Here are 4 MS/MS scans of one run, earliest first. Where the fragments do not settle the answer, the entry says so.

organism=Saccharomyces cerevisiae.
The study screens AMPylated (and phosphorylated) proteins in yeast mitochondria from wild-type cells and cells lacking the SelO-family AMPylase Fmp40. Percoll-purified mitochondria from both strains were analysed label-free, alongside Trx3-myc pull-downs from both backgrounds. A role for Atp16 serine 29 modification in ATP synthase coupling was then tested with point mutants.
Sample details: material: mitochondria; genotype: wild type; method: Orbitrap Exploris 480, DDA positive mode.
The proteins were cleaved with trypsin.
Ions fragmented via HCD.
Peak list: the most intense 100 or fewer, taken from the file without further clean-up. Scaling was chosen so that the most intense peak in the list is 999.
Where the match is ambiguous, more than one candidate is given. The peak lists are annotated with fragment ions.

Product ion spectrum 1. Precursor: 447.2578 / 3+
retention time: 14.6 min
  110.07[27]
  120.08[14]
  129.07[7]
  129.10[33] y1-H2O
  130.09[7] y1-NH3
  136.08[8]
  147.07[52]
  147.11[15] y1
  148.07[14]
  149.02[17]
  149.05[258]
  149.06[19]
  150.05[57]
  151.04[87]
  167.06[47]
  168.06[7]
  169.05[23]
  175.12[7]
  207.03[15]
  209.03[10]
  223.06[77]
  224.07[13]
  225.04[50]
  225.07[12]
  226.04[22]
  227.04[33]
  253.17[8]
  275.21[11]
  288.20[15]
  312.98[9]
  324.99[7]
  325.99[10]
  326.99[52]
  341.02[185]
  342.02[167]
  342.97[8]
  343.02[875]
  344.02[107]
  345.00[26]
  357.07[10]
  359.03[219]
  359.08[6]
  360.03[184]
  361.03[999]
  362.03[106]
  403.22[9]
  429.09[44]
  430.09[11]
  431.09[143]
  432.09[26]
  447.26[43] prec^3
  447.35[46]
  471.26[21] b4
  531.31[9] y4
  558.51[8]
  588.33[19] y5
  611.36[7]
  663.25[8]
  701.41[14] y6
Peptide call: KLDNPAIGPMRK (90%)
Elemental formula: C58H102N18O16S | Calculated monoisotopic mass: 1338.7442 Da | Precursor mass error: +5.5 ppm | Intensity explained: 4% | Source protein: Heme A synthase COX15 (COX15, P40086) | Position in protein: 282-293 | Species: Saccharomyces cerevisiae | Observed mass: 1338.752 Da

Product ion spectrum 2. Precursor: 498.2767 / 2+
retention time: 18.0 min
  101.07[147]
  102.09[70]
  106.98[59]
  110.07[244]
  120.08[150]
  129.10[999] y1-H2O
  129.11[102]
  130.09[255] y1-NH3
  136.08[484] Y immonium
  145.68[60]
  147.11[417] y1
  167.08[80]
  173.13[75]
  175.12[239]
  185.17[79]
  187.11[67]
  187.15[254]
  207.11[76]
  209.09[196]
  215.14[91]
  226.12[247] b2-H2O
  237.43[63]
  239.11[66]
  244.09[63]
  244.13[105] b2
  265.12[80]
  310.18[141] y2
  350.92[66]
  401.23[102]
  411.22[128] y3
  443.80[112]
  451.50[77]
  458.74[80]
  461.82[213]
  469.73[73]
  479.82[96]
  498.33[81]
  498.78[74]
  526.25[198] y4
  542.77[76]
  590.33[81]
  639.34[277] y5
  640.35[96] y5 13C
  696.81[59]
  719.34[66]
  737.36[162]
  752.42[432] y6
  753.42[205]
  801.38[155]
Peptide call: DKLIDTYK (99%)
Elemental formula: C45H74N10O15 | Calculated monoisotopic mass: 994.5335 Da | Precursor mass error: +5.4 ppm | Intensity explained: 48% | Source protein: Lon protease homolog, mitochondrial (PIM1, P36775) | Position in protein: 524-531 | Species: Saccharomyces cerevisiae | Observed mass: 994.539 Da

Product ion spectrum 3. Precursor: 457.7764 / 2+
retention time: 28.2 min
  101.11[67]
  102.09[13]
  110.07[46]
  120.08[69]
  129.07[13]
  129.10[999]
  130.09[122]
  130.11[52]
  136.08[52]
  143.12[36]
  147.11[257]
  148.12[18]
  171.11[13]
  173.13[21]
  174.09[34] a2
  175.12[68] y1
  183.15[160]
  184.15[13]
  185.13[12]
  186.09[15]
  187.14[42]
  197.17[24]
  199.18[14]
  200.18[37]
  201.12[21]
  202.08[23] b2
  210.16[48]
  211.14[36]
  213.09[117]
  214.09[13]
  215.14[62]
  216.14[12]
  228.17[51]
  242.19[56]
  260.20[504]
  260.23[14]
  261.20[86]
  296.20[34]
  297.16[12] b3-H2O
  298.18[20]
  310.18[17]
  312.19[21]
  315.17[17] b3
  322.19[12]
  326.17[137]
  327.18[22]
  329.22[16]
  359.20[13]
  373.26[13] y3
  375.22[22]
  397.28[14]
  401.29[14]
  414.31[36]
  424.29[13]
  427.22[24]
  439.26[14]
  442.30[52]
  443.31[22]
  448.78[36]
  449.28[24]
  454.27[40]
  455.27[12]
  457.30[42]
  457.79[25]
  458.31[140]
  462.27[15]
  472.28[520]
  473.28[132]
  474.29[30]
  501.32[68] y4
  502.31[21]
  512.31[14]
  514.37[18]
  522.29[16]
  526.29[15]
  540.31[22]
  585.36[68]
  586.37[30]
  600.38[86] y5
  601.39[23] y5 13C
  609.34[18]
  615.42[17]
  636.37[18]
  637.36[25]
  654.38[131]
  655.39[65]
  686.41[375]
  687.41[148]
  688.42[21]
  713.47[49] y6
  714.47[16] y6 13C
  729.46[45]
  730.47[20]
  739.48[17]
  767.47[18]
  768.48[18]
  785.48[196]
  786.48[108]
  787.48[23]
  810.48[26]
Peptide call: NSLVQVVR (90%)
Elemental formula: C39H71N13O12 | Calculated monoisotopic mass: 913.5345 Da | Precursor mass error: +4.1 ppm | Intensity explained: 6% | Source protein: Translation initiation factor IF-2, mitochondrial (IFM1, P25038) | Position in protein: 609-616 | Species: Saccharomyces cerevisiae | Observed mass: 913.538 Da

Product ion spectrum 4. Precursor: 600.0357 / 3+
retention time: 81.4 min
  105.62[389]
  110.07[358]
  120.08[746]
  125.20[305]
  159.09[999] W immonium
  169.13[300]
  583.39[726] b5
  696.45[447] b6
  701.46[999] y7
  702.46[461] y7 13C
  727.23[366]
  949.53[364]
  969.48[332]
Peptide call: KELVILGTGWGAISLLK (60%); alternatively something unlisted (40%)
Observed mass: 1797.085 Da